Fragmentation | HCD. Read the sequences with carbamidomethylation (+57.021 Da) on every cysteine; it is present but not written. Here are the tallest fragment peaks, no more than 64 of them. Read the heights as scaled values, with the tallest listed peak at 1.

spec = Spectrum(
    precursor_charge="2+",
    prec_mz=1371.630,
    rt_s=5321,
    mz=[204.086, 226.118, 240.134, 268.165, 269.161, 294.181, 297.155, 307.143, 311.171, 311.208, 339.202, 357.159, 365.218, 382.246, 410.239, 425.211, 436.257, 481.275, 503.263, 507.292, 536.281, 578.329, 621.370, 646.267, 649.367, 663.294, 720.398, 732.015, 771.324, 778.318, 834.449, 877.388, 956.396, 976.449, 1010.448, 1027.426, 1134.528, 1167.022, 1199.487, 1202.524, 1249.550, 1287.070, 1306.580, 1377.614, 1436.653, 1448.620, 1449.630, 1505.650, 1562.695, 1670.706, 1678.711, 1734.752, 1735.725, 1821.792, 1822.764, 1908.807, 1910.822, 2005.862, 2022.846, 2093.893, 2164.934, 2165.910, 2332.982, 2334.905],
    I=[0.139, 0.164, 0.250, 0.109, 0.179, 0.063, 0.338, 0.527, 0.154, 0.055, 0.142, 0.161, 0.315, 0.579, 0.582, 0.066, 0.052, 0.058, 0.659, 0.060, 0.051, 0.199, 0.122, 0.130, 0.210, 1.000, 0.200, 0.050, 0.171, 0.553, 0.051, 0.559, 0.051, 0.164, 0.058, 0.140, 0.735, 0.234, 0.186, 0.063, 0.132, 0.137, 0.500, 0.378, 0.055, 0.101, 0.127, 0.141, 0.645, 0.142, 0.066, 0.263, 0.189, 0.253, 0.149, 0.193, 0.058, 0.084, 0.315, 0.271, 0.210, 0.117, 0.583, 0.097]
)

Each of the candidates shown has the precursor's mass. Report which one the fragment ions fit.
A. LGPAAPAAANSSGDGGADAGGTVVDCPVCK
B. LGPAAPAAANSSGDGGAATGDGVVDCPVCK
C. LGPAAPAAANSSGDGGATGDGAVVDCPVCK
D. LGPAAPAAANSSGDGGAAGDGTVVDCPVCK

Final answer: D, LGPAAPAAANSSGDGGAAGDGTVVDCPVCK. Matched b and y fragment ions: 27 for A, 28 for B, 26 for C and 30 for D.

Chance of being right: 0.99
Interpreted peaks: 226.118 is int GPA | 240.134 is int PAA | 268.165 is b3 | 297.155 is int GPAA | 307.143 is y2 | 311.171 is int AAPA | 311.208 is a4 | 339.202 is b4 | 357.159 is int CPV | 382.246 is a5 | 410.239 is b5 | 425.211 is int PAAAN | 503.263 is y4 | 507.292 is b6 | 578.329 is b7 | 621.370 is a8 | 646.267 is y5-NH3 | 649.367 is b8 | 663.294 is y5 | 720.398 is b9 | 778.318 is y6 | 834.449 is b10 | 877.388 is y7 | 976.449 is y8 | 1134.528 is y10 | 1167.022 is y25^2 | 1202.524 is y26^2 | 1249.550 is y11 | 1306.580 is y12 | 1377.614 is y13 | 1436.653 is b18 | 1505.650 is y15 | 1562.695 is y16 | 1734.752 is y18 | 1821.792 is y19 | 1908.807 is y20 | 2022.846 is y21 | 2093.893 is y22 | 2164.934 is y23 | 2332.982 is y25